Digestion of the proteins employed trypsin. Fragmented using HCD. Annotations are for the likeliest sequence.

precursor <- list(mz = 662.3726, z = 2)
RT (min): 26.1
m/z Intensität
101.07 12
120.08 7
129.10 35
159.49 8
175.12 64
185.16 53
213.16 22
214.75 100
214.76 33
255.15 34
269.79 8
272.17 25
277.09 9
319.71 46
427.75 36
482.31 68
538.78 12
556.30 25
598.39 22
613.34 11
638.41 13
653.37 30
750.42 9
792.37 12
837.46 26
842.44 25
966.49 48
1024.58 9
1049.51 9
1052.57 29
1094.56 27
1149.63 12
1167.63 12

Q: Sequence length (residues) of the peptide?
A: Number of residues: 11.

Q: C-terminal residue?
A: That is arginine (R).

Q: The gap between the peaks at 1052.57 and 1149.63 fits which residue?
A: It works out to 97.06, which fits proline (P) (residue mass 97.05).

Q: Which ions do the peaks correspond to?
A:
175.12	y1+ +R
272.17	y2+ +P
482.31	y4+ +PL
638.41	y5+ +R
319.71	y5++
427.75	y7++ +SE
556.30	y9++ +QE
213.16	b2+ +VL
842.44	b7+
1052.57	b9+ +PL
1149.63	b10+ +P
255.15	y2-NH3+
750.42	y6-NH3+
837.46	y7-NH3+
966.49	y8-NH3+
1094.56	y9-NH3+
185.16	a2+
1024.58	a9+
653.37	precursor-H2O++
101.07	Q immonium

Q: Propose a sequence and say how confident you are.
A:
#1 VLQESERPLPR: firm, 99%

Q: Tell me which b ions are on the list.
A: b2, b7, b9 and b10.

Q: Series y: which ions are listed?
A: y1, y2, y4, y5, y7 and y9.

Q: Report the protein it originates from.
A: Sterol regulatory element-binding protein 1 (SREBF1, P36956, Homo sapiens), residues 907 to 917.

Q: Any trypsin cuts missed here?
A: None were missed.